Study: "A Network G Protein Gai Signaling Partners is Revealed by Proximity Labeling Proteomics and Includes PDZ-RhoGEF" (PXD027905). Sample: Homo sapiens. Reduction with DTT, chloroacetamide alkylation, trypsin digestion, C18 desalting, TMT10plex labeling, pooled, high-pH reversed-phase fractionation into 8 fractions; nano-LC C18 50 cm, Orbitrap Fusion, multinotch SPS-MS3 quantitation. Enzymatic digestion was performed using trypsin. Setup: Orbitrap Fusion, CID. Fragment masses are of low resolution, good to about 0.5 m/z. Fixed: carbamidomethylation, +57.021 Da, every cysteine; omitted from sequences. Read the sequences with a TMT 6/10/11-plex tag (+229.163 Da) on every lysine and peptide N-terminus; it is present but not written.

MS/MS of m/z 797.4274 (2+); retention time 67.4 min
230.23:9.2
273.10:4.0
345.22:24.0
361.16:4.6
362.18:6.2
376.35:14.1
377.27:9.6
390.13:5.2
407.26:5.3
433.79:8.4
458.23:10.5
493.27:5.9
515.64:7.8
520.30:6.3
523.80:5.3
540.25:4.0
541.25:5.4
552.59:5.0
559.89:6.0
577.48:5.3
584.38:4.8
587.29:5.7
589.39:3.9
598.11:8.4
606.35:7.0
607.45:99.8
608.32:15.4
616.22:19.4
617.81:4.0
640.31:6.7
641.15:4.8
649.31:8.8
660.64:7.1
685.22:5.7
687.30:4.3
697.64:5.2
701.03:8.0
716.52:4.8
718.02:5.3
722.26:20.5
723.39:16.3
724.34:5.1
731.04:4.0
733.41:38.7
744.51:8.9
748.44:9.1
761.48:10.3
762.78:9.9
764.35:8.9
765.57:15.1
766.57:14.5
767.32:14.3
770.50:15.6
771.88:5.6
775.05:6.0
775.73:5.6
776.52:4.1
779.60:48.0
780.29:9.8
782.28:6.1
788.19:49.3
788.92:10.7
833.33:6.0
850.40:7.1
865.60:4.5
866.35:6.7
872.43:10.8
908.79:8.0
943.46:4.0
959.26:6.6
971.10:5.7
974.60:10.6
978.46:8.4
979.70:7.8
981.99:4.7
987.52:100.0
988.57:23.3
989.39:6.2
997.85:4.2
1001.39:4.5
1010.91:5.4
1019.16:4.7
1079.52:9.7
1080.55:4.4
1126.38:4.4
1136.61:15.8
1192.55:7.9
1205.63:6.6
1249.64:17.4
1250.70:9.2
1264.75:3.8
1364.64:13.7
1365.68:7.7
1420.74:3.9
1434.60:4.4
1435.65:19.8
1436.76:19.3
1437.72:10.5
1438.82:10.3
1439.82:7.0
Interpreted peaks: b_1 345.22, y_1 376.35, b_2 458.23, y_3 520.30, y_8++ 540.25, y_4-H2O 589.39, y_4 607.45, y_4 isotope 608.32, b_4 616.22, y_5 722.26, b_5 744.51, precursor-H2O++ 788.19, y_6-NH3 833.33, y_6 850.40, b_6 872.43, y_7 978.46, b_7 987.52, b_7 isotope 988.57, y_8 1079.52, y_8 isotope 1080.55, y_9 1136.61, y_10 1249.64, y_10 isotope 1250.70
Top candidate: DLGTQQDSSGK, confident
Mods: only the fixed ones
Monoisotopic mass: 1592.8412 Da
Share of listed intensity explained: 43%
Source protein: Little elongation complex subunit 1 (ICE1, Q9Y2F5)
Position in protein: 1824-1834
Organism: Homo sapiens
Neutral mass: 1592.840 Da